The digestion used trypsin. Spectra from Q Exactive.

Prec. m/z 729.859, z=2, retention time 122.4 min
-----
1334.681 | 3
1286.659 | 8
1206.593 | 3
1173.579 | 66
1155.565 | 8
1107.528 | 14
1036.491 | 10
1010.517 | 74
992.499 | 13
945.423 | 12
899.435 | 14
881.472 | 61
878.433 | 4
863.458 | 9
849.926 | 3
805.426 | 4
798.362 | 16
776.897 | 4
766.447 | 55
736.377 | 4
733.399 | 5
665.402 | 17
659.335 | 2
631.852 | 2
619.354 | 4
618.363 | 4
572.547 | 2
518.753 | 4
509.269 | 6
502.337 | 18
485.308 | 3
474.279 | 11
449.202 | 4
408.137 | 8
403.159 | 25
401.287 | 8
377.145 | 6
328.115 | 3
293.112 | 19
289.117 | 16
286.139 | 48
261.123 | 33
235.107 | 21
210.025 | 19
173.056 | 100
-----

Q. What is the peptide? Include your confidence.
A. (+43.01)-EIYEDTYTLLR - probable, 90%

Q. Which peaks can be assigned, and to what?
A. 401.287: y3, 502.337: y4, 665.402: y5, 766.447: y6, 881.472: y7, 1010.517: y8, 1173.579: y9, 1286.659: y10, 173.056: b1, 286.139: b2, 449.202: b3, 485.308: y4-NH3, 863.458: y7-H2O, 992.499: y8-H2O, 1155.565: y9-H2O, 293.112: int YE, 408.137: int YED

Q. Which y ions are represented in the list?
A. y3, y4, y5, y6, y7, y8, y9 and y10.